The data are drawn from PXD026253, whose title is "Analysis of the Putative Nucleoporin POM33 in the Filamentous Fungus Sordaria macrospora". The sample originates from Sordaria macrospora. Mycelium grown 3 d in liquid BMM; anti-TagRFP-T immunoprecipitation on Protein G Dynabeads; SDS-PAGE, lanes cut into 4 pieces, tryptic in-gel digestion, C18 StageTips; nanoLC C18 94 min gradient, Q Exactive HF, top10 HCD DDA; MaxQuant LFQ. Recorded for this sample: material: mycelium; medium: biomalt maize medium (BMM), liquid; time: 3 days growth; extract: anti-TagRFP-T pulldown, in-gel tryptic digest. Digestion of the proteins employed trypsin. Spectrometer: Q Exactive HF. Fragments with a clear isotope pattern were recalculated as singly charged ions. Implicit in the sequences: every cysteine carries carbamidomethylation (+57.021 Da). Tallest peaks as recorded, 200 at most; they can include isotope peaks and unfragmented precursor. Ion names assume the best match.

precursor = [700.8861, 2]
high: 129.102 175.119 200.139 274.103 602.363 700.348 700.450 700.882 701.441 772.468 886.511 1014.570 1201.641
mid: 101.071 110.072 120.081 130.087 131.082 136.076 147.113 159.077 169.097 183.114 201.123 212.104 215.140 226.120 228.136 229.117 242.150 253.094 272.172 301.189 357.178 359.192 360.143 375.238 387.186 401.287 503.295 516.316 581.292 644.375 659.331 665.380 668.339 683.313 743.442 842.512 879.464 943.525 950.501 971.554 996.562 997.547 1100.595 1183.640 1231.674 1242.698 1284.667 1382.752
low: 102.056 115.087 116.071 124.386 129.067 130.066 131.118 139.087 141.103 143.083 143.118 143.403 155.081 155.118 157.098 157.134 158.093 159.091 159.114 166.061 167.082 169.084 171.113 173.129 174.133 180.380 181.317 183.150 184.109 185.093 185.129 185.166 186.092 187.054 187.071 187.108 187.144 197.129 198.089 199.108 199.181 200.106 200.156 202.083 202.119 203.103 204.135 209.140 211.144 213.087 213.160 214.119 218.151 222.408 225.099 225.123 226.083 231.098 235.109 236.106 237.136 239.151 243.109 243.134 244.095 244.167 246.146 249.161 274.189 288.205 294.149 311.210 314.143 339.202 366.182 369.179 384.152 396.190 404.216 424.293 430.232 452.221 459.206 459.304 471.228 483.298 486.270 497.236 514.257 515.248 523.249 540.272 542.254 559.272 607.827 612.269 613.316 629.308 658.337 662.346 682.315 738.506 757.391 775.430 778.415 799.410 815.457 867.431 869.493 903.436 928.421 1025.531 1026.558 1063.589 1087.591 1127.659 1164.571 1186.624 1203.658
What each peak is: 175.119 [y1], 274.189 [y2], 375.238 [y3], 503.295 [y4], 602.363 [y5], 772.468 [y7], 886.511 [y8], 1014.570 [y9], 1127.659 [y10], 159.077 [b2], 274.103 [b3], 387.186 [b4], 515.248 [b5], 158.093 [y1-NH3], 486.270 [y4-NH3], 869.493 [y8-NH3], 996.562 [y9-H2O], 997.547 [y9-NH3], 369.179 [b4-H2O], 497.236 [b5-H2O], 612.269 [b6-NH3], 682.315 [b7-H2O], 131.082 [a2], 359.192 [a4], 700.882 [precursor++], 143.118 [AV-CO internal], 171.113 [AV internal], 173.129 [TV-CO internal], 183.114 [TV-H2O internal], 187.071 [AD internal], 200.139 [VQ-CO internal], 201.123 [TV internal], 228.136 [VQ internal], 229.117 [DL internal], 242.150 [LQ internal], 243.109 [QN internal], 314.143 [QNA internal], 357.178 [DLQ internal], 101.071 [imm. Q]
Peptide candidates:
1. SADLQNAVVQTVR, strong
PTMs: none
Mass error: +11.2 ppm
Explained intensity: 47%
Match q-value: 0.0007
Protein: Multifunctional fusion protein (SMACR_02805, A0A8S9A1V2)
Residues: 358-370
Stretches of unproven order: S1-A2, A7-V8